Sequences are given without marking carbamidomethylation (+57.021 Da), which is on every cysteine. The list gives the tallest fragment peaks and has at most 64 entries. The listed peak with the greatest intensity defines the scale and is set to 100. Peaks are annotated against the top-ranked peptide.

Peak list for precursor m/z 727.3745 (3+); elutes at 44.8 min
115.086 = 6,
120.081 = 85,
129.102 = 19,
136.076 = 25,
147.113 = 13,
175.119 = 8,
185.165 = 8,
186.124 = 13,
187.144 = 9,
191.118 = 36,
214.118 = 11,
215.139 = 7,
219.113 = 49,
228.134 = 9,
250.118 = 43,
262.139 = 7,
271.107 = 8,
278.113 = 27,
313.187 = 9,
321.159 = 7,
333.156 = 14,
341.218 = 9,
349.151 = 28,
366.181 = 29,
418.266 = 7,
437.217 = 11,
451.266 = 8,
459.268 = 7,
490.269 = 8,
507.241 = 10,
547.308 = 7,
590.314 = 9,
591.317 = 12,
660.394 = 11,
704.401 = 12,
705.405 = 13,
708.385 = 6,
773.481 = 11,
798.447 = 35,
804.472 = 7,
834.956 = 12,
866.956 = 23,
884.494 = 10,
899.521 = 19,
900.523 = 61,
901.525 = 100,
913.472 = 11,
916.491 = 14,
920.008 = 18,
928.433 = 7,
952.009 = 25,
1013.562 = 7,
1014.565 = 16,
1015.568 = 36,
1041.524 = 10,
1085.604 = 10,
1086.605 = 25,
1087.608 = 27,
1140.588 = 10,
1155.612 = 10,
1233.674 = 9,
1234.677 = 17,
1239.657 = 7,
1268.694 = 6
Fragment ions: 175.119 y1+ +R | 459.268 y5+ | 798.447 y8+ +PEL | 913.472 y9+ +D | 1155.612 y11+ +NK | 1268.694 y12+ +L | 708.385 y13++ +F | 866.956 y16++ +GM[+15.9949]L | 916.491 y17++ +V | 952.009 y18++ +A | 278.113 b2+ +NY | 349.151 b3+ +A | 834.956 y16-CH4SO++ | 884.494 y17-CH4SO++ | 920.008 y18-CH4SO++ | 250.118 a2+ | 321.159 a3+ | 214.118 internal-AAA | 228.134 internal-AVG | 120.081 immonium F | 136.076 immonium Y
Best match: NYAVGM[+15.9949]LFLNKDPELAAAAR - 0.99
PTMs: oxidation on M6 | Chemical formula: C97H154N26O29S | Calculated monoisotopic mass: 2179.1096 Da | Explained intensity: 37% | Bonds covered: 10 of 19 | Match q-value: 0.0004 | Residues whose order the peaks leave open: N1-Y2, G5-L7, N10-K11, P13-L15

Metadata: Cleaved with trypsin. The measurements used Orbitrap Exploris 480 as the mass spectrometer and HCD for fragmentation.